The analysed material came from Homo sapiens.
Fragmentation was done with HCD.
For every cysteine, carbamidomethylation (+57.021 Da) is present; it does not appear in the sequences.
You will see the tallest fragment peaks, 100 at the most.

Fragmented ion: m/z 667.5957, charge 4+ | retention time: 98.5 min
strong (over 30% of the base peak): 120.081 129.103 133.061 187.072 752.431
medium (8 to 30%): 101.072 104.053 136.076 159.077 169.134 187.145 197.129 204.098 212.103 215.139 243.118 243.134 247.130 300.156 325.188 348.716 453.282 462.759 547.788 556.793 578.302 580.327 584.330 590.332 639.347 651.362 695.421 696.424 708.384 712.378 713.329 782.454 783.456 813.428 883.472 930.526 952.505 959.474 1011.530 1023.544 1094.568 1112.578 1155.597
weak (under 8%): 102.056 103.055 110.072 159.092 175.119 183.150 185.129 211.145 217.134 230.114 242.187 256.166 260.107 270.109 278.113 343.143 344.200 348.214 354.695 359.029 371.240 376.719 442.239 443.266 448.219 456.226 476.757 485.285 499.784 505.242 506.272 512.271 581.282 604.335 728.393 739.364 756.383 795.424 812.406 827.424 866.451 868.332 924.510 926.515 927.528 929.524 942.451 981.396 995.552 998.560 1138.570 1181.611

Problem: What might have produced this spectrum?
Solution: DAIKPNLMQTLEGTPVFVHAGPFAN
Certainty: 99%

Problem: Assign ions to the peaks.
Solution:
| m/z | ion |
|---|---|
| 133.061 | y1 |
| 204.098 | y2 |
| 448.219 | y4 |
| 505.242 | y5 |
| 812.406 | y8 |
| 959.474 | y9 |
| 1155.597 | y11 |
| 578.302 | y11^2+ |
| 187.072 | b2 |
| 300.156 | b3 |
| 639.347 | b6 |
| 752.431 | b7 |
| 376.719 | b7^2+ |
| 883.472 | b8 |
| 442.239 | b8^2+ |
| 1011.530 | b9 |
| 506.272 | b9^2+ |
| 1112.578 | b10 |
| 556.793 | b10^2+ |
| 942.451 | y9-NH3 |
| 1138.570 | y11-NH3 |
| 866.451 | b8-NH3 |
| 1094.568 | b10-H2O |
| 547.788 | b10-H2O^2+ |
| 604.335 | b11-H2O^2+ |
| 159.077 | a2 |
| 169.134 | int(PV-CO) |
| 185.129 | int(AI) |
| 187.145 | int(TL-CO) |
| 197.129 | int(PV) |
| 212.103 | int(PN) |
| 215.139 | int(TL) |
| 230.114 | int(QT) |
| 242.187 | int(IK) |
| 243.134 | int(LE) |
| 260.107 | int(MQ) |
| 325.188 | int(PNL) |
| 344.200 | int(PVF) |
| 443.266 | int(PVFV) |
| 453.282 | int(IKPN) |
| 456.226 | int(PNLM) |
| 580.327 | int(PVFVH) |
| 651.362 | int(PVFVHA) |
| 101.072 | Imm-Q |
| 102.056 | Imm-E |
| 104.053 | Imm-M |
| 110.072 | Imm-H |
| 120.081 | Imm-F |

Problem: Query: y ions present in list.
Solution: y1, y2, y4, y5, y8, y9 and y11.

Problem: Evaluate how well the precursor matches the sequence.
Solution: m/z (calc) = 667.5954; error = +0.4 ppm.

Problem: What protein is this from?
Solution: C-1-tetrahydrofolate synthase, cytoplasmic (MTHFD1, P11586), residues 617 to 641; number of other genes with the same peptide: 1.